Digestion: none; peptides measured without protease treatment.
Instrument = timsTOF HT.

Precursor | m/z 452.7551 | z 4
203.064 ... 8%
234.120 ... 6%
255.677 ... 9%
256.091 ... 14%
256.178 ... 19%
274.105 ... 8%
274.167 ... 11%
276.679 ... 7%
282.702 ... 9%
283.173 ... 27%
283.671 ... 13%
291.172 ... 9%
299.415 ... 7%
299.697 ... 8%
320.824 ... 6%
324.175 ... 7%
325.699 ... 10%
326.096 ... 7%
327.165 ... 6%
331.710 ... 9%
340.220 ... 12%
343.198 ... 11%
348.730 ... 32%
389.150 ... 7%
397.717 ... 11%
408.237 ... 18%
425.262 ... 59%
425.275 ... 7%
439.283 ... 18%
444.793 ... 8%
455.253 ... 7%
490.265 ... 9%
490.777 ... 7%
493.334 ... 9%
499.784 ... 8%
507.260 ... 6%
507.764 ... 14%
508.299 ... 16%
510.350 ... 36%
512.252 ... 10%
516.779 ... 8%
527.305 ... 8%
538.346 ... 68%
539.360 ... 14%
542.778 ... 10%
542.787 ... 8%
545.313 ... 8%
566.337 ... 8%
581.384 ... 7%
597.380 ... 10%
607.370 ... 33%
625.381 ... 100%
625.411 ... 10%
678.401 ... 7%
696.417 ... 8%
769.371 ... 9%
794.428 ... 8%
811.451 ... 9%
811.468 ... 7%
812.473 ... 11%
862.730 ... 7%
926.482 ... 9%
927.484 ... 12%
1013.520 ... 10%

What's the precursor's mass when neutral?
Take the m/z, subtract 1.00728, multiply what remains by 4, and you get 1806.991 Da.

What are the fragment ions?
y3	425.26
y6	811.45
y7	926.48
y8	1013.52
y8++	507.26
y9++	542.78
b4	439.28
b5	538.35
b6	625.38
y3-NH3	408.24
y6-NH3	794.43
y6-NH3++	397.72
b6-H2O	607.37
b10-H2O++	490.27
a5	510.35
a6	597.38
internal-SD	203.06
internal-ASD-H2O	256.09
internal-ASD	274.11
internal-GVSV	343.20

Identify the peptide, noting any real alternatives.
RKPGVSVASDWSIHLR
Confidence: high, 99%